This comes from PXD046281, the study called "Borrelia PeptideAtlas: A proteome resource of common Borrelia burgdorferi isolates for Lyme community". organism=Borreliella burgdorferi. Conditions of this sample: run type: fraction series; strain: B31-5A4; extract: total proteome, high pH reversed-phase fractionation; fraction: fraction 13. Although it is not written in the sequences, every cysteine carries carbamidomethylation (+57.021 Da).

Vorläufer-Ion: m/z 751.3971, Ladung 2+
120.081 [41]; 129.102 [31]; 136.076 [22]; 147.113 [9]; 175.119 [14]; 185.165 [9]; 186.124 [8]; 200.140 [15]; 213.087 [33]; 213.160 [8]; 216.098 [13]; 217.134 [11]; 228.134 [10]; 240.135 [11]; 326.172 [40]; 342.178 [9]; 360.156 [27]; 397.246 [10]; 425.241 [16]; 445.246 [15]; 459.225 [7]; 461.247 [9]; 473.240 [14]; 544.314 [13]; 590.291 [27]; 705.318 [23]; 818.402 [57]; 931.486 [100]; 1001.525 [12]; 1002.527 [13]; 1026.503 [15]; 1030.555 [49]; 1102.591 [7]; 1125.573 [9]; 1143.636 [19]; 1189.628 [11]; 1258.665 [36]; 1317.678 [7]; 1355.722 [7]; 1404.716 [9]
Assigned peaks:
mz,ion
147.113,y1 +K
931.486,y8
1030.555,y9 +V
1143.636,y10 +I
1258.665,y11 +N(+0.98)
129.102,y1-18
200.140,y2-18
Proposed peptide: DKN(+0.98)IVNKLN(+0.98)NEAK
Confidence: 0.45
Next best: DKN(+0.98)IVN(+0.98)KLNNEAK (0.40); DKN(+0.98)IVNKLNN(+0.98)EAK (0.10)
These differ only in where the modification sits.
Neutral mass: 1500.780 Da